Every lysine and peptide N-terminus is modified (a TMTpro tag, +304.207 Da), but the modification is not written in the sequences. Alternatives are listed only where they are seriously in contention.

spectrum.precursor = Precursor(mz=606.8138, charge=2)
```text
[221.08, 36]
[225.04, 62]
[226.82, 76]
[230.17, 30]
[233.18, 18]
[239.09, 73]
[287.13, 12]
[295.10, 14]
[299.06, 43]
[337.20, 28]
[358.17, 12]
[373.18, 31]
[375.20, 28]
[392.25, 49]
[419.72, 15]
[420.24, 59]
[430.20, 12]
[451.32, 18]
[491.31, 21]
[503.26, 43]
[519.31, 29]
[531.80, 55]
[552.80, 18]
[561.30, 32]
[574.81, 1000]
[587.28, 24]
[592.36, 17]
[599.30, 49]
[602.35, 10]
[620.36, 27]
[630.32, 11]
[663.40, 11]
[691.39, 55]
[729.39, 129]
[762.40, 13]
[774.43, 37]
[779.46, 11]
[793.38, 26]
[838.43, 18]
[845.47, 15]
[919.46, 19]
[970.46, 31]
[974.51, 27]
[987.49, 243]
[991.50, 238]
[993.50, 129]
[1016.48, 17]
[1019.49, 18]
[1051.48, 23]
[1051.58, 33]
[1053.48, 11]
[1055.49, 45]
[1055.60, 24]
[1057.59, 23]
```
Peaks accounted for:
- 375.20: y3+ +AER
- 793.38: y7+
- 420.24: b1+ +D
- 519.31: b2+ +V
- 620.36: b3+ +T
- 691.39: b4+ +A
- 838.43: b5+ +M[+15.9949]
- 287.13: y2-NH3+
- 358.17: y3-NH3+
- 630.32: y6-CH4SO+
- 729.39: y7-CH4SO+
- 602.35: b3-H2O+
- 774.43: b5-CH4SO+
- 845.47: b6-CH4SO+
- 974.51: b7-CH4SO+
- 392.25: a1+
- 491.31: a2+
- 592.36: a3+
- 663.40: a4+
- 574.81: p-CH4SO++
First choice: DVTAM[+15.9949]AER
Estimated probability: 90%
Chemical formula: C43[13C]7H86N12[15N]2O18S; Calculated mass: 1211.6141 Da; Backbone bonds with an ion: 5 of 7; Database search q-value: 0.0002; Protein's organism: Bdellovibrio bacteriovorus; Measured neutral mass: 1211.613 Da

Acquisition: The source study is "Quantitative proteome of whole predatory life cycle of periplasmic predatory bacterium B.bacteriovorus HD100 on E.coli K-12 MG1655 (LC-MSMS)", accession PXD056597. Sample origin: Bdellovibrio bacteriovorus HD100. Conditions of this sample: strain: HD100 and K-12 MG1655; material: cell pellet; genotype: wild type; medium: Ca/HEPES buffer. Proteolytic enzyme: trypsin. Spectra from Orbitrap Fusion Lumos.